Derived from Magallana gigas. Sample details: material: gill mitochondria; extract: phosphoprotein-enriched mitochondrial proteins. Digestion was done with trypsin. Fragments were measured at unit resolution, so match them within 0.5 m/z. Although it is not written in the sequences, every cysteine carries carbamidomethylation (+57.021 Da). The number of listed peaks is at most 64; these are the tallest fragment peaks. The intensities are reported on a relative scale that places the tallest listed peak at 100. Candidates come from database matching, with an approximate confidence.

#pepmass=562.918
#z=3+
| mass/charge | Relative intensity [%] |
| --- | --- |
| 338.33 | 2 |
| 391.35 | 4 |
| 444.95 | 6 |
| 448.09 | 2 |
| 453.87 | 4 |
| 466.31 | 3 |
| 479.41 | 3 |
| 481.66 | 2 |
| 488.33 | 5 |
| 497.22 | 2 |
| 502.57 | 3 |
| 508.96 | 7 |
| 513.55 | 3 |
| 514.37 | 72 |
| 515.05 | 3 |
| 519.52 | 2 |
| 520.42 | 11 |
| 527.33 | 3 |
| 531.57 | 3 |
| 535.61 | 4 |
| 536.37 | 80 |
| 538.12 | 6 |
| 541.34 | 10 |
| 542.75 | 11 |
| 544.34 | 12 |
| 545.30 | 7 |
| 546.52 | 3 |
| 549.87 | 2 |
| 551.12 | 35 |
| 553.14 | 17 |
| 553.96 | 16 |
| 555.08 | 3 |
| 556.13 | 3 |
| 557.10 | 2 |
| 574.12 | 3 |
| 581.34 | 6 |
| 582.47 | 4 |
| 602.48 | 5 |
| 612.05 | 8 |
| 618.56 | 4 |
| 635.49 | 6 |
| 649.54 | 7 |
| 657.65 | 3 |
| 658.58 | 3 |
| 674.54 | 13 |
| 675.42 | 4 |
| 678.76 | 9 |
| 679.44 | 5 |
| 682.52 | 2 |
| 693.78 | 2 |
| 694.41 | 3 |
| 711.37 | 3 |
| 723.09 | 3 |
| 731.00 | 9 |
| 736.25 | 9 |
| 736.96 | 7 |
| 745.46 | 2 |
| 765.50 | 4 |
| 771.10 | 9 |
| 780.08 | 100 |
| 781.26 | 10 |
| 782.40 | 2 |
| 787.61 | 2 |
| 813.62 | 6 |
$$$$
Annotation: 466.31 (y4); 581.34 (y5 +D); 694.41 (y6 +L); 678.76 (y12²⁺); 736.25 (y13²⁺ +D); 780.08 (y14²⁺ +S); 520.42 (y14³⁺); 771.10 (b15²⁺ or y14-H2O²⁺)
Leading candidate: GASDSMHGYSLDFATK (near certain, 99%)
Molecular formula: C72H107N19O26S
Calculated monoisotopic mass: 1685.7355 Da
Intensity explained: 25%
Observed mass: 1685.732 Da